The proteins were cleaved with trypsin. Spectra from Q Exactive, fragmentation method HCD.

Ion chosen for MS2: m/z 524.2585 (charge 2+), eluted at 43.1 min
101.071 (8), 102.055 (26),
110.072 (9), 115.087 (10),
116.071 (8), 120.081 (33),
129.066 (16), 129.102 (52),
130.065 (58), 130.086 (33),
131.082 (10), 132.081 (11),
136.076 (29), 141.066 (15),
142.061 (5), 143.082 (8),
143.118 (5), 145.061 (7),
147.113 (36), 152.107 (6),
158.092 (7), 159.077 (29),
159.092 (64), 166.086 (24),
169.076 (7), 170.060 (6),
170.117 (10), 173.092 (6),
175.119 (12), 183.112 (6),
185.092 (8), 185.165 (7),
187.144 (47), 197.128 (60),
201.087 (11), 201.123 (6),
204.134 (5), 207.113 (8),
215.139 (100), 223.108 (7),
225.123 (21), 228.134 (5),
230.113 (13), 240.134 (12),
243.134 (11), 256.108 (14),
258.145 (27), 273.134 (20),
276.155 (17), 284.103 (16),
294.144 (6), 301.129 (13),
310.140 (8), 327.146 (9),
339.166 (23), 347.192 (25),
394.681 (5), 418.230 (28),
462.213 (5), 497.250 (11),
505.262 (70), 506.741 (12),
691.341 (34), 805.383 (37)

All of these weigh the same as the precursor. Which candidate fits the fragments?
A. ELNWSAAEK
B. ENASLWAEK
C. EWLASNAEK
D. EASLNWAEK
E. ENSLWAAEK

Choice A (ELNWSAAEK). The b and y ions that match come to 8 for A, 3 for B, 3 for C, 4 for D and 4 for E.

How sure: 0.99
Peak labels:
a1	102.055
internal-AA-CO	115.087
y1-H2O	129.102
y1-NH3	130.086
internal-SA-CO	131.082
internal-SA-H2O	141.066
internal-AA	143.082
y1	147.113
internal-SA	159.077
imm(W)	159.092
internal-AE-CO	173.092
internal-AE	201.087
a2	215.139
b2-H2O	225.123
internal-LN	228.134
internal-SAA	230.113
b2	243.134
y2-H2O	258.145
internal-NW-CO	273.134
y2	276.155
internal-NW	301.129
b3-H2O	339.166
y3	347.192
y7-NH3++	394.681
y4	418.230
y5	505.262
y6	691.341
y7	805.383